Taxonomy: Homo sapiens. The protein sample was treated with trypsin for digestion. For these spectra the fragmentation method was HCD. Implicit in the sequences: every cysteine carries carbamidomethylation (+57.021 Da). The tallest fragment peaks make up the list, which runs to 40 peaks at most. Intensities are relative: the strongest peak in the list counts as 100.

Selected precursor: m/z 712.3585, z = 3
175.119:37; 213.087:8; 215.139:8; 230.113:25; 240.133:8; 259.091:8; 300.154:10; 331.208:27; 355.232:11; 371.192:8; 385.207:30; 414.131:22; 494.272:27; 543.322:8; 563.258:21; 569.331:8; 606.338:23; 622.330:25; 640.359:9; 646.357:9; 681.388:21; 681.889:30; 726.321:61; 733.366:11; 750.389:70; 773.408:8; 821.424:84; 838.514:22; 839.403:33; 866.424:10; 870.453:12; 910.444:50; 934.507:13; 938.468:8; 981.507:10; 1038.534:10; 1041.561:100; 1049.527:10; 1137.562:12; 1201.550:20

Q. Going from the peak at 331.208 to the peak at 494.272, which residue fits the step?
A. Difference 163.064, in line with tyrosine (Y) (residue mass 163.063).

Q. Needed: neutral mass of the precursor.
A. 2134.054 Da, which is the difference m/z − 1.00728 multiplied by 3.

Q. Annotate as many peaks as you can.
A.
| m/z | ion |
|---|---|
| 175.119 | y1 |
| 331.208 | y3 |
| 494.272 | y4 |
| 622.330 | y5 |
| 750.389 | y6 |
| 821.424 | y7 |
| 934.507 | y8 |
| 1049.527 | y9 |
| 355.232 | b3 |
| 569.331 | b5 |
| 640.359 | b6 |
| 870.453 | b8 |
| 1201.550 | b11 |
| 733.366 | y6-17 |
| 259.091 | EE internal |
| 300.154 | DLA internal |

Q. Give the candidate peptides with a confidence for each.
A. (ac)-LAKVDATEESDLAQQYGVR - confident

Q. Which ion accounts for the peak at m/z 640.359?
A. You are looking at b6 at m/z 640.359, which corresponds to the first 6 residues (LAKVDA), charge 1+.

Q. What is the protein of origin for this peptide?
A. Protein disulfide-isomerase (P4HB, P07237), residues 79 to 97.